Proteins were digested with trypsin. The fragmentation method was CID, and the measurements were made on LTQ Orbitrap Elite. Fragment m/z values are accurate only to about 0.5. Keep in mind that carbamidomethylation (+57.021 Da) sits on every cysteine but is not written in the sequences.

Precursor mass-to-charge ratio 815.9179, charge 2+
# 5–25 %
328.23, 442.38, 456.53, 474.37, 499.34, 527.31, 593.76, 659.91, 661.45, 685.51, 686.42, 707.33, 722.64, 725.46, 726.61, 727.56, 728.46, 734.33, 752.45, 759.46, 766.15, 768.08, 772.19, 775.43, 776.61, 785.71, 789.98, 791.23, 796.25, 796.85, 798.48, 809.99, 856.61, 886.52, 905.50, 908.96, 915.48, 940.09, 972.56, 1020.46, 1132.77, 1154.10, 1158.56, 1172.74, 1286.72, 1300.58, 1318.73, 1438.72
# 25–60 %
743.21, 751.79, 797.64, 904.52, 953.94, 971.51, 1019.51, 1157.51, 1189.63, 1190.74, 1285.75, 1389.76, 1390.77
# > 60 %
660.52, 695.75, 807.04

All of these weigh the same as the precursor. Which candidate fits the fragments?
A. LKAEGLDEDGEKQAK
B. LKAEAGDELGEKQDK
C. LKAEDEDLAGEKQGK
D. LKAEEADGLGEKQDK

A
Totals of matched b and y ions: 21 for A, 9 for B, 9 for C and 9 for D.

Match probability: 99%
Interpreted peaks:
- y4, 474.37
- y6 +GE, 660.52
- y7 +D, 775.43
- y8 +E, 904.52
- y9 +D, 1019.51
- y11 +GL, 1189.63
- y12 +E, 1318.73
- y12++, 659.91
- y13 +A, 1389.76
- y13++, 695.75
- y14++ +K, 759.46
- b4, 442.38
- b5 +G, 499.34
- b7 +LD, 727.56
- b8 +E, 856.61
- b9 +D, 971.51
- b11 +GE, 1157.51
- b12 +K, 1285.75
- b14++ +QA, 743.21
- y3-H2O, 328.23
- y8-H2O, 886.52
- p-H2O++, 807.04
- y6 iso1, 661.45
- y8 iso1, 905.50
- b9 iso1, 972.56
- y9 iso1, 1020.46
- b11 iso1, 1158.56
- y11 iso1, 1190.74
- b12 iso1, 1286.72
- y13 iso1, 1390.77